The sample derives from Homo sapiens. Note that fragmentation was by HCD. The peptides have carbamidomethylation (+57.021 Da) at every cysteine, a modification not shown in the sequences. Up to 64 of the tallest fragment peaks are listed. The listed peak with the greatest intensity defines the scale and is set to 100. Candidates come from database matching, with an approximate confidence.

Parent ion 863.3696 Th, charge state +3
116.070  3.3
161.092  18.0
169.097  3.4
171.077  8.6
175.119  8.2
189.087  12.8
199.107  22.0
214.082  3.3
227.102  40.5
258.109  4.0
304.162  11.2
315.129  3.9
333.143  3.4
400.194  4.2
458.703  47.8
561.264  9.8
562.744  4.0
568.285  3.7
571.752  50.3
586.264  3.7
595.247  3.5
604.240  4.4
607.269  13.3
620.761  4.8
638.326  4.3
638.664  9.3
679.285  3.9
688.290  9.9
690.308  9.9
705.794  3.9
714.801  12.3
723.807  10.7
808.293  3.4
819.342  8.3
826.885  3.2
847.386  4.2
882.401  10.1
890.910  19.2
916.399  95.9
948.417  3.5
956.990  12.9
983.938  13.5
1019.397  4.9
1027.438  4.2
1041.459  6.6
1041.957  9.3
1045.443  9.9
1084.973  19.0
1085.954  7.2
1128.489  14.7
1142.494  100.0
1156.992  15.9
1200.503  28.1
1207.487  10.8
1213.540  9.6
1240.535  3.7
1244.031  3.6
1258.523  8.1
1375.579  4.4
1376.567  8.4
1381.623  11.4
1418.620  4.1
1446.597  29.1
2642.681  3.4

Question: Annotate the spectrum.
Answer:
  175.12 y1
  304.16 y2
  561.26 y4
  690.31 y5
  819.34 y6
  916.40 y7
  458.70 y7++
  1045.44 y8
  1142.49 y9
  571.75 y9++
  1213.54 y10
  607.27 y10++
  1381.62 y12
  826.89 y14++
  890.91 y15++
  948.42 y16++
  983.94 y17++
  1041.46 y18++
  1084.97 y19++
  1128.49 y20++
  1156.99 y21++
  1200.50 y22++
  1244.03 y23++
  189.09 b2
  333.14 b4
  808.29 b9
  1207.49 b12
  604.24 b12++
  1375.58 b14
  688.29 b14++
  1446.60 b15
  723.81 b15++
  1027.44 y8-H2O
  562.74 y9-H2O++
  882.40 y15-NH3++
  171.08 b2-H2O
  258.11 b3-H2O
  315.13 b4-H2O
  595.25 b12-H2O++
  679.29 b14-H2O++
  714.80 b15-H2O++
  161.09 a2
  1418.62 a15
  169.10 internal PA
  199.11 internal PE-CO
  227.10 internal PE
  400.19 internal DQR
  1041.96 y18++ isotope

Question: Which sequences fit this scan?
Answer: {"TSSGSSDADQRDPAAPEPEEQEER": "99%"}

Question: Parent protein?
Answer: Ubiquitin-conjugating enzyme E2 E3 (UBE2E3, Q969T4), residues 15 to 38.

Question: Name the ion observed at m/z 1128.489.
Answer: What appears at m/z 1128.489 is y20++, namely the last 20 residues (SSDADQRDPAAPEPEEQEER), charge 2+.